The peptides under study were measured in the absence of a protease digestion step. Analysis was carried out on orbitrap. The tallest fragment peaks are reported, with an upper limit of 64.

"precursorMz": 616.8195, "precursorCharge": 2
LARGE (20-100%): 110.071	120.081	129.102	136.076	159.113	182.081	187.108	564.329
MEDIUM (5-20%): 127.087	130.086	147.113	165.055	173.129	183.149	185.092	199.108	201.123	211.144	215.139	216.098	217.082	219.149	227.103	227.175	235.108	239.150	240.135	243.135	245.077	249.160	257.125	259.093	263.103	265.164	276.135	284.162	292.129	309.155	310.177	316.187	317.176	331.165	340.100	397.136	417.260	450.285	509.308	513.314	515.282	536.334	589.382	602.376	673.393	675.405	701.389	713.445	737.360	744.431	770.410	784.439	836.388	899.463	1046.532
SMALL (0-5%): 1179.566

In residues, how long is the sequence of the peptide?
The peptide has 10 residues.

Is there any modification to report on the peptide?
No.

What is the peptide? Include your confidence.
SVFDFQKAYK, 99%

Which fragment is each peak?
a2 (159.11); F immonium (120.08); Y immonium (136.08); y1-H2O (129.10); b2 (187.11); y1 (147.11); y6 (784.44); y1-NH3 (130.09); y8 (1046.53); y4 (509.31); y7 (899.46); y2 (310.18)

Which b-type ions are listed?
b2.